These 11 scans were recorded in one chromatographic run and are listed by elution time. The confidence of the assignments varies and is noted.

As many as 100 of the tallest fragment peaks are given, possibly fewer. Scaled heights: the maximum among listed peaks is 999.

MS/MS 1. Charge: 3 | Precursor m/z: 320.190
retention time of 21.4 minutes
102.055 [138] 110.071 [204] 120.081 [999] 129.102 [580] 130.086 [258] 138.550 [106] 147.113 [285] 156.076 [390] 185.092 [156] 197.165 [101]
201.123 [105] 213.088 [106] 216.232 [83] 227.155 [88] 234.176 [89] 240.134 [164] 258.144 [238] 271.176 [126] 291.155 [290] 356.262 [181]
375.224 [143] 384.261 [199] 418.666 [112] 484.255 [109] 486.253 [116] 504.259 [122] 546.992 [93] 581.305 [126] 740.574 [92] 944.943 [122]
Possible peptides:
- KAAIAEVEK - high, 99%
Elemental formula: C42H75N11O14; Matched intensity: 40%; Backbone bonds with an ion: 5 of 8
Marked peaks: y1-H2O 129.102; y1 147.113; y1-NH3 130.086; y2-H2O 258.144; b4 384.261; a4 356.262; y3 375.224; imm. E 102.055; b3 271.176; y4 504.259; y4-H2O 486.253

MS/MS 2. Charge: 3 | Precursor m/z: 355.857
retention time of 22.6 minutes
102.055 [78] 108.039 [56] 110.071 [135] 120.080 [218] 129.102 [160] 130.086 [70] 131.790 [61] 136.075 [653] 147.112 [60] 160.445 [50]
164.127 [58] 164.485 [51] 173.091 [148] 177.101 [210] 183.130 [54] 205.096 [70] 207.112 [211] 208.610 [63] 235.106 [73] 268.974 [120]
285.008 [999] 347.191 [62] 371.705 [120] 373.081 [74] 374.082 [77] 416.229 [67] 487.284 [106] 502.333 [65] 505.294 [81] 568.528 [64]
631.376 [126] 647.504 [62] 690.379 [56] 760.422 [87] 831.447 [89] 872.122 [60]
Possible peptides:
- AYAEELNKK - fairly high, 95%
Elemental formula: C47H76N12O16; Matched intensity: 39%; Backbone bonds with an ion: 5 of 8
Marked peaks: imm. Y 136.075; a2 207.112; y1-H2O 129.102; y5 631.376; y6-H2O^2+ 371.705; y7 831.447; y6 760.422; imm. E 102.055; b2 235.106; y1-NH3 130.086; y7^2+ 416.229; y4 502.333; y1 147.112

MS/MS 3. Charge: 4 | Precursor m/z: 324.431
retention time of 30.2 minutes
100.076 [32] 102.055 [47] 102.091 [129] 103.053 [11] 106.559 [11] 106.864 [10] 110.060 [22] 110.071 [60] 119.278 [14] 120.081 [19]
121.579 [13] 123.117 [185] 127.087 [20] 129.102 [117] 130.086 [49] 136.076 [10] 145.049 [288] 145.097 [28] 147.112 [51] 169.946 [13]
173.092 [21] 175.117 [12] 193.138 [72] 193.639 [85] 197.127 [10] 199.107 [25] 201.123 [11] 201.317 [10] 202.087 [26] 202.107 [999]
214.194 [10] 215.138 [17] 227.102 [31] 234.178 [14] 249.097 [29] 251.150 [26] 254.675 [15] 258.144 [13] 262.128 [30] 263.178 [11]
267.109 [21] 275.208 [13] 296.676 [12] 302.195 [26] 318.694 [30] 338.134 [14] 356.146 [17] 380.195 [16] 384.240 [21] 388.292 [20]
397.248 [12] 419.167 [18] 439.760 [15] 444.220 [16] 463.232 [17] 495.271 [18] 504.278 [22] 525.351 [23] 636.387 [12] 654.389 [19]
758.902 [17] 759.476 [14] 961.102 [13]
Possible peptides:
- ATPEEIEHLKK - fairly high, 90%
Elemental formula: C57H95N15O19; Matched intensity: 19%; Backbone bonds with an ion: 7 of 10
Marked peaks: y1-H2O 129.102; imm. H 110.071; y1 147.112; y1-NH3 130.086; imm. E 102.055; y5-H2O^2+ 318.694; a2 145.097; y4 525.351; y8-H2O^2+ 504.278; y6^2+ 384.240; b2 173.092; y3 388.292; y5 654.389; y7-H2O^2+ 439.760; y2 275.208; y5-H2O 636.387; y4^2+ 263.178

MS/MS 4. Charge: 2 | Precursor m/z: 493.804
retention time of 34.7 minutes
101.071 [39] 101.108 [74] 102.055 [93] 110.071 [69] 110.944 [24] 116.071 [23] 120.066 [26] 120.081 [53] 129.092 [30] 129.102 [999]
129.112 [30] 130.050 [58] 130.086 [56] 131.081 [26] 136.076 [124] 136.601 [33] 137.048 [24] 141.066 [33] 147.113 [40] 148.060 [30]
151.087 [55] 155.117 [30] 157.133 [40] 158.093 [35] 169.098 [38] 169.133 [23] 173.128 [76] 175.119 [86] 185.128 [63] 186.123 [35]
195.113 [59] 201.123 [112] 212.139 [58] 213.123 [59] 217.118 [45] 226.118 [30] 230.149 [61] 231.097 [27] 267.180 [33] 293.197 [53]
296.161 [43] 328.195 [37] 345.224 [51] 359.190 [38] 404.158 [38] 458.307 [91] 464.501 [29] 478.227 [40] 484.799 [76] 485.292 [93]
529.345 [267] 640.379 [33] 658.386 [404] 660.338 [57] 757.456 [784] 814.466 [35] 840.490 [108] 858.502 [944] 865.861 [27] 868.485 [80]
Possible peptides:
- KTVEALGLR - high, 99%
Elemental formula: C43H79N13O13; Matched intensity: 59%; Backbone bonds with an ion: 7 of 8
Marked peaks: y8 858.502; y7 757.456; y6 658.386; y5 529.345; internal TV 201.123; y8-H2O 840.490; imm. E 102.055; parent-NH3^2+ 485.292; y4 458.307; y1 175.119; parent-H2O^2+ 484.799; internal TV-CO 173.128; a1 101.108; internal AL 185.128; b2 230.149; b2-NH3 213.123; b2-H2O 212.139; y3 345.224; internal AL-CO 157.133; y3-NH3 328.195; y1-NH3 158.093; y6-H2O 640.379; imm. R 129.112

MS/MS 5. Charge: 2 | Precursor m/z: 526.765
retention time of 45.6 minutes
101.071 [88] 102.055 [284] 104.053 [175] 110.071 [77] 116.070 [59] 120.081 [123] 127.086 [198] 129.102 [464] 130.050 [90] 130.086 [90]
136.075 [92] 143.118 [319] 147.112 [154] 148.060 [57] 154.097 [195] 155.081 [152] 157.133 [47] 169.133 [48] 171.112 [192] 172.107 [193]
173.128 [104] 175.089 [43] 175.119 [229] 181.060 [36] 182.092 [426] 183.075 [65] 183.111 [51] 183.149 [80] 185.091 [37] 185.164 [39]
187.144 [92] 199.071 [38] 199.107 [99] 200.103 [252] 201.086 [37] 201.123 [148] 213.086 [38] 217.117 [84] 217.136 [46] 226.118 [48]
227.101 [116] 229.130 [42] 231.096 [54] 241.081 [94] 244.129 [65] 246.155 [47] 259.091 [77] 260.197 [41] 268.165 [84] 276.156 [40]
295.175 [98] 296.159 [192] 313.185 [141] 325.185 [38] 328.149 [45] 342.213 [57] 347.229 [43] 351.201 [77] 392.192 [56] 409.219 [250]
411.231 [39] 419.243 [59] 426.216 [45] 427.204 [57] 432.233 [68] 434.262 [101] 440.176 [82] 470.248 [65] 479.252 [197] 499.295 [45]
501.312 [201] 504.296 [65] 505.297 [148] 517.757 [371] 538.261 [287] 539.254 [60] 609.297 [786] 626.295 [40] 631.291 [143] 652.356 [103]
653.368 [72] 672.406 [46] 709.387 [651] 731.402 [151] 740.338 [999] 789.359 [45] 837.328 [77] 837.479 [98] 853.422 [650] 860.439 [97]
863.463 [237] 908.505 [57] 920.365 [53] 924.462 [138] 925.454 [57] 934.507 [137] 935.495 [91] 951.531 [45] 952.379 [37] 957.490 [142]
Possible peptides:
- QAIMAEYAR - high, 99%
Elemental formula: C45H73N13O14S; Matched intensity: 45%; Backbone bonds with an ion: 8 of 8
Marked peaks: y6 740.338; y5 609.297; y7 853.422; b2-H2O 182.092; parent-H2O^2+ 517.757; y4 538.261; imm. E 102.055; b2 200.103; y3 409.219; y1 175.119; a2 172.107; b3-NH3 296.159; imm. M 104.053; b3 313.185; y8 924.462; b3-H2O 295.175; imm. Y 136.075; a1 101.071; b2-NH3 183.075; b4-NH3 427.204; y3-NH3 392.192; y2 246.155; b4-H2O 426.216; b7-H2O 789.359; y2-NH3 229.130; b6-H2O 626.295; internal AE 201.086

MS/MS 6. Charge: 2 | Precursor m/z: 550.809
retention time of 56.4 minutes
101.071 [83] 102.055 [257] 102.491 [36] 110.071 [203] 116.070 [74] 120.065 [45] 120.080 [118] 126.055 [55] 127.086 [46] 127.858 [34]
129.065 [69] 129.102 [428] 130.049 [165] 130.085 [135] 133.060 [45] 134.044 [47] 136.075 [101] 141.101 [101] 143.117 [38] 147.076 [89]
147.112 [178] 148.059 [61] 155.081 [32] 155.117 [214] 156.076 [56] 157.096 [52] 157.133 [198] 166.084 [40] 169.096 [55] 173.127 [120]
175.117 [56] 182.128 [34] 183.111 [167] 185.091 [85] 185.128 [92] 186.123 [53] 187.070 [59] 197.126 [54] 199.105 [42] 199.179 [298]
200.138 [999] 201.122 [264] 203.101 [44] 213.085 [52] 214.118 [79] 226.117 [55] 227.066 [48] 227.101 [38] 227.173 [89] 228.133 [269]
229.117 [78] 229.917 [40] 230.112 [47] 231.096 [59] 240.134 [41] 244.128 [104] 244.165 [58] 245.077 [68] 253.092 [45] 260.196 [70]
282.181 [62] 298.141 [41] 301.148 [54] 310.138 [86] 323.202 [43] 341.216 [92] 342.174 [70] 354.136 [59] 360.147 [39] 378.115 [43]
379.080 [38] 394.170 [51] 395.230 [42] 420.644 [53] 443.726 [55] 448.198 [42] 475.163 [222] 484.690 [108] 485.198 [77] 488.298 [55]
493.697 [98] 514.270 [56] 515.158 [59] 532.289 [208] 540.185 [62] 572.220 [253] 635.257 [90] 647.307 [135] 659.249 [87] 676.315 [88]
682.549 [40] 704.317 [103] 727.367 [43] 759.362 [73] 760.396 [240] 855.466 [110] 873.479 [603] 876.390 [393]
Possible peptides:
- NILIDHTFK - high, 99%
Elemental formula: C51H81N13O14; Matched intensity: 36%; Backbone bonds with an ion: 6 of 8
Marked peaks: a2 200.138; y7 873.479; y1-H2O 129.102; b2 228.133; y6 760.396; y4 532.289; imm. H 110.071; y1 147.112; y5 647.307; y1-NH3 130.085; imm. F 120.080; y7-H2O 855.466; b3 341.216; y4-H2O 514.270; y3 395.230

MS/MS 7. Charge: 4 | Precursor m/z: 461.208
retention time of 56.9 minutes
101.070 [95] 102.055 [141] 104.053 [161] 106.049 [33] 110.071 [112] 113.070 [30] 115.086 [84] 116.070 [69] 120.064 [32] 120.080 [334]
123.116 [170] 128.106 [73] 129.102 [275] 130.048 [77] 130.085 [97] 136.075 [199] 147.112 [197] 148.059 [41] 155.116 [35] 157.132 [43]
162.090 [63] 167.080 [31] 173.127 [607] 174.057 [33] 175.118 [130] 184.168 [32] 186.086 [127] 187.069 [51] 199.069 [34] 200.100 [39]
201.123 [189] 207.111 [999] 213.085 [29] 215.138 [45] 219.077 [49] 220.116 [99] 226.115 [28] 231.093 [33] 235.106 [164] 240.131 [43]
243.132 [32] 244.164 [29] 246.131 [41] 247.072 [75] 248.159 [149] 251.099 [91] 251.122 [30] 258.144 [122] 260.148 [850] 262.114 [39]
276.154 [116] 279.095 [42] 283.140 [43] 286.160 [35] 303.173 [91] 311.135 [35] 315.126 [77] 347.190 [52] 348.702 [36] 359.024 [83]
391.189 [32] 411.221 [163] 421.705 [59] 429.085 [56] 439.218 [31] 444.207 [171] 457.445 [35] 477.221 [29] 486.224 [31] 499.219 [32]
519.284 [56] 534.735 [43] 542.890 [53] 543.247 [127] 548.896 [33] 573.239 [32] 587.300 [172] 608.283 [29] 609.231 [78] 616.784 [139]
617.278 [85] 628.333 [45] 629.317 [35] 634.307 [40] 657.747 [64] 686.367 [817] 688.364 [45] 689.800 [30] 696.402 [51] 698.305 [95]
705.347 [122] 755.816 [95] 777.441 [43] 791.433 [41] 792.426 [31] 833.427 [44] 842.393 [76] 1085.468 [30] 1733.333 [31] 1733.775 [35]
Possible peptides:
- TVMDYFNEHADKTDR - high, 99%
Elemental formula: C78H116N22O28S; Matched intensity: 37%; Backbone bonds with an ion: 12 of 14
Marked peaks: y4^2+ 260.148; a2 173.127; imm. F 120.080; imm. Y 136.075; b2 201.123; imm. M 104.053; imm. E 102.055; y10^2+ 616.784; y1 175.118; y9^2+ 543.247; y6 705.347; imm. H 110.071; y12^2+ 755.816; y11^2+ 698.305; y5-NH3 617.278; y7 842.393; y7^2+ 421.705; y4 519.284; y9-NH3^2+ 534.735; y5 634.307; y3 391.189; y8^2+ 486.224; y9 1085.468; y11-NH3^2+ 689.800; y10-NH3^2+ 608.283; y8-H2O^2+ 477.221

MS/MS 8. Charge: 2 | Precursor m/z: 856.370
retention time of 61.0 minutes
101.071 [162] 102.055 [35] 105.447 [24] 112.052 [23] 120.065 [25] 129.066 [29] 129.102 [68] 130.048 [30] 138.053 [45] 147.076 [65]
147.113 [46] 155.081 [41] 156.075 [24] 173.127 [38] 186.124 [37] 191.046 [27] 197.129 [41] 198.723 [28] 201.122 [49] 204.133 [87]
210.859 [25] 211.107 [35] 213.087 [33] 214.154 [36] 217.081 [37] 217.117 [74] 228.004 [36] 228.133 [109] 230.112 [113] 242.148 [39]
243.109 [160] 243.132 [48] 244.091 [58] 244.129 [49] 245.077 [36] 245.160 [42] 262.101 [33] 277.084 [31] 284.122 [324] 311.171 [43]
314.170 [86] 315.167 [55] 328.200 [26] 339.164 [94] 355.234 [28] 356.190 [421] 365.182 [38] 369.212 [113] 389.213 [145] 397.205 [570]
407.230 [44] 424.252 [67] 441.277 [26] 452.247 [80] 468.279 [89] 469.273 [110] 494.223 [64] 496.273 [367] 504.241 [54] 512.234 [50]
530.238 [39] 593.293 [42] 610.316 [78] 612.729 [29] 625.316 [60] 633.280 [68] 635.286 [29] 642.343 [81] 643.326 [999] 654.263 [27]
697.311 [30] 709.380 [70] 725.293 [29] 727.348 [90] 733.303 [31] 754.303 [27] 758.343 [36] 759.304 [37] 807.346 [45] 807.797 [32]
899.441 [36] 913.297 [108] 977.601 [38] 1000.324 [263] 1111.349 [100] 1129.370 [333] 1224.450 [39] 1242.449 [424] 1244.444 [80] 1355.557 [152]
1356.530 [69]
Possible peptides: no peptide assigned

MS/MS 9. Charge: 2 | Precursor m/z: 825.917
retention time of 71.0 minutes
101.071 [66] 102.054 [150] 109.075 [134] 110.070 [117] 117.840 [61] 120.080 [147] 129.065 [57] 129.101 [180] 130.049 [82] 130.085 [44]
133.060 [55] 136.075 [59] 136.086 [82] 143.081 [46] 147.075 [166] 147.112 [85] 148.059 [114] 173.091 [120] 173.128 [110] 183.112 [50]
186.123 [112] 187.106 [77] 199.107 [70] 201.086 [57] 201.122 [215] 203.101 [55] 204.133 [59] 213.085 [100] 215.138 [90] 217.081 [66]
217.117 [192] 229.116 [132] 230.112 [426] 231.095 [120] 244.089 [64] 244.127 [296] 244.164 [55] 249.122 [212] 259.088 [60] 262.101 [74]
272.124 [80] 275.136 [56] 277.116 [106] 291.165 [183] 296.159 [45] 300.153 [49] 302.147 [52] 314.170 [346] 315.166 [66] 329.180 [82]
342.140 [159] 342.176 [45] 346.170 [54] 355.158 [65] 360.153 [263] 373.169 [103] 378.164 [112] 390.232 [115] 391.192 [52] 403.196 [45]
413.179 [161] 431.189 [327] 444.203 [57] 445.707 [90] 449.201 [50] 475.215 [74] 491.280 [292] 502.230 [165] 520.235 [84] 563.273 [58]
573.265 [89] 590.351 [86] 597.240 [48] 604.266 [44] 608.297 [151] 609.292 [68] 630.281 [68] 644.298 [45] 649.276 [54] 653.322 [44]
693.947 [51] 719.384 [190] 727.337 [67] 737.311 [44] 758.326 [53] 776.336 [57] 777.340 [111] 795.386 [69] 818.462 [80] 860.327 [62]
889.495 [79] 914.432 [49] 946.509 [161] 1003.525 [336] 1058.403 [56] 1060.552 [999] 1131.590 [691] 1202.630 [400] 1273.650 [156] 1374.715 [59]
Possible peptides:
- EFTAAAGGGAVEVTVSGK - high, 99%
Elemental formula: C71H115N19O26; Matched intensity: 60%; Backbone bonds with an ion: 16 of 17
Marked peaks: y12 1060.552; y13 1131.590; y14 1202.630; y11 1003.525; b4-H2O 431.189; internal TAA 244.127; y5 491.280; b3-H2O 360.153; internal VT 201.122; a2 249.122; y7 719.384; y3 291.165; y1-H2O 129.101; b5-H2O 502.230; y10 946.509; y15 1273.650; a1 102.054; imm. F 120.080; internal VE 229.116; internal TA 173.091; y4 390.232; b3 378.164; y2-H2O 186.123; internal VT-CO 173.128; b2 277.116; b6-H2O 573.265; y6 590.351; y1 147.112; b5 520.235; y8 818.462; y9 889.495; y2-NH3 187.106; b7-H2O 630.281; internal TAAA 315.166; internal AG-CO 101.071; y2 204.133; y16 1374.715; internal AG 129.065; internal FTAA 391.192; b4 449.201; internal VT-H2O 183.112; b11-H2O 914.432; internal AVE 300.153; internal AA 143.081; y1-NH3 130.085

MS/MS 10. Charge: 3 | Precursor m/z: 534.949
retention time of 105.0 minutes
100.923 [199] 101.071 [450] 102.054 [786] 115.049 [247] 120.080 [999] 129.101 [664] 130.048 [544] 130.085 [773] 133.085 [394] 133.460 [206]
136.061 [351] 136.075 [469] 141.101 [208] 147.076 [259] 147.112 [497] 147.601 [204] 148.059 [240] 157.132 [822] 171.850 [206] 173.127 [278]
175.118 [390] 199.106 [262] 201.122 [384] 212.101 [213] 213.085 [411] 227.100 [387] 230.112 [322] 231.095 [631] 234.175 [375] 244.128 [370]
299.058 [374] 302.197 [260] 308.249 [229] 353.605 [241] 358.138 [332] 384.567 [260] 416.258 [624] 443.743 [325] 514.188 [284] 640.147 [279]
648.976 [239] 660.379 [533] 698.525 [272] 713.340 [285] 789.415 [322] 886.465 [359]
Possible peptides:
- NNEIFVPEMLVAAR - fairly high, 90%
Elemental formula: C71H115N19O21S; Matched intensity: 26%; Backbone bonds with an ion: 6 of 13
Marked peaks: imm. F 120.080; imm. E 102.054; y4 416.258; y6 660.379; y1 175.118; y8 886.465; b3 358.138; y8^2+ 443.743; y7 789.415

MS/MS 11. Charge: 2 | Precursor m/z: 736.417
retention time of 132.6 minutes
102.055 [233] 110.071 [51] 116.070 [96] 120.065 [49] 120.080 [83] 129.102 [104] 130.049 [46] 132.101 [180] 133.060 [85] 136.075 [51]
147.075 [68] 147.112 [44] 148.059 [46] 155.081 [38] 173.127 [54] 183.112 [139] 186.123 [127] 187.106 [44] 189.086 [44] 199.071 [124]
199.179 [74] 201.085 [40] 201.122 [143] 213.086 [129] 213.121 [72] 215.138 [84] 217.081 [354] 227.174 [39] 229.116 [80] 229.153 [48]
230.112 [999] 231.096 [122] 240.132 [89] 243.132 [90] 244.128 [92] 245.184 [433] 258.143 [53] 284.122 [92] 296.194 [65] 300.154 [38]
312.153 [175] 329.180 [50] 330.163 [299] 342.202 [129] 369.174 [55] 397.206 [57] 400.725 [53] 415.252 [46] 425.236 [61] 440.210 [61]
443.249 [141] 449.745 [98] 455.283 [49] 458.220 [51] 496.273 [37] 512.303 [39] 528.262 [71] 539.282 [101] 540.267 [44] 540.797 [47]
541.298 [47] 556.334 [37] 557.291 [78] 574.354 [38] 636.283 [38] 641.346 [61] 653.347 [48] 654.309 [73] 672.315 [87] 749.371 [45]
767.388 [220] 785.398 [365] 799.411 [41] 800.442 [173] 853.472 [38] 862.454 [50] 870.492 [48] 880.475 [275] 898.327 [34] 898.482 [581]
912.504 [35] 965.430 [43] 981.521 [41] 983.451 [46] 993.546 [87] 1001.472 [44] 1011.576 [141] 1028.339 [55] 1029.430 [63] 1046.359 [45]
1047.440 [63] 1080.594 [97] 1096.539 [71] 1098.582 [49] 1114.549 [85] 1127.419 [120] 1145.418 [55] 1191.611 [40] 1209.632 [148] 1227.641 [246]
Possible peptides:
- EKEAVDLIISELI - high, 99%
Elemental formula: C66H114N14O23; Matched intensity: 47%; Backbone bonds with an ion: 10 of 12
Marked peaks: b8 898.482; y2 245.184; b7 785.398; internal ISE 330.163; b8-H2O 880.475; b11 1227.641; a1 102.055; b7-H2O 767.388; y1 132.101; internal ISE-H2O 312.153; b11-H2O 1209.632; y4-H2O 443.249; b9 1011.576; internal DLI 342.202; b5-H2O 539.282; b8^2+ 449.745; b10-H2O 1080.594; b2-H2O 240.132; b9-H2O 993.546; b6 672.315; b5 557.291; b6-H2O 654.309; b4-H2O 440.210; b3-H2O 369.174; b2 258.143; b4 458.220; internal KEA 329.180; internal DLII 455.283; b10 1098.582; a8 870.492; b10-H2O^2+ iso1 541.298; b10-H2O^2+ 540.797; b5-NH3 540.267; y2-H2O 227.174; internal EAV 300.154; y5-H2O 556.334

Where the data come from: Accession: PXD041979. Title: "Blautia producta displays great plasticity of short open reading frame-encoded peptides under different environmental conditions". Sample: Blautia producta ATCC 27340 = DSM 2950. Cells were lysed by freeze-thaw in guanidine buffer. Large proteins were depleted by ACN precipitation with NaCl/TFA (acidic) or TEAB (basic). Samples were trypsin-digested for bottom-up C18 nanoLC-MS/MS (Q Exactive Plus, DDA HCD) or run intact by top-down C4 LC-FAIMS-MS/MS (Orbitrap Fusion Lumos). Recorded for this sample: strain: DSM 2950; genome: CP039126; material: cells; time: exponential phase; medium: YCFA; extract: low-molecular-weight fraction, basic depletion (ACN/TEAB). The proteins had been digested by trypsin. How were the ions fragmented? By HCD.